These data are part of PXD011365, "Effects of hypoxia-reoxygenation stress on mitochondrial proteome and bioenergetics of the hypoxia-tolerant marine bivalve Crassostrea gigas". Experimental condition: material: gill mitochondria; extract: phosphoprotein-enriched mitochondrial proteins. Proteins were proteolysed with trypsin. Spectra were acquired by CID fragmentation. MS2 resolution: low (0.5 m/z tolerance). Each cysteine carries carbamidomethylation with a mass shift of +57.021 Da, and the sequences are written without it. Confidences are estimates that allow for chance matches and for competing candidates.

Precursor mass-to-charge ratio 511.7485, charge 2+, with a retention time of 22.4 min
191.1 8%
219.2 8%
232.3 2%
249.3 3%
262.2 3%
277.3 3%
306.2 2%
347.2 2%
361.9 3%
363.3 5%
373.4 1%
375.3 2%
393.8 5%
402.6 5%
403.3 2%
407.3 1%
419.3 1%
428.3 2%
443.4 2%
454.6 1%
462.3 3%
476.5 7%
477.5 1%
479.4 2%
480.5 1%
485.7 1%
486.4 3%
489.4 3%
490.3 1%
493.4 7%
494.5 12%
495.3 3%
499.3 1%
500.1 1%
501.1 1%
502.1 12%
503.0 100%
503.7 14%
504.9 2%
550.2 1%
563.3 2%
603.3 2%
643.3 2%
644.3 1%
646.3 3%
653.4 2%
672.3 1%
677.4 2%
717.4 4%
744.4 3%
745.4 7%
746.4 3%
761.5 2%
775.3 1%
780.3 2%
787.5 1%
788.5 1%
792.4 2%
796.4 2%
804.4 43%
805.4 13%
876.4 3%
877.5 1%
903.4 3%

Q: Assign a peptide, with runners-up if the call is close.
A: AFSNNNIDK, 99%

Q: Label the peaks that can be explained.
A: 191.1 [a_2] | 219.2 [b_2] | 262.2 [y_2] | 476.5 [y_8 2+] | 489.4 [y_4] | 490.3 [y_4 13C] | 503.0 [precursor-H2O 2+] | 603.3 [y_5] | 717.4 [y_6] | 744.4 [b_7-NH3] | 804.4 [y_7] | 805.4 [y_7 13C] | 876.4 [b_8] | 877.5 [b_8 13C]

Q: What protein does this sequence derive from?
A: J domain-containing protein (A0A8W8HLI1), residues 236 to 244 (not unique: other genes encoding it, 1).

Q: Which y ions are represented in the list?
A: y2, y4, y5, y6, y7 and y8.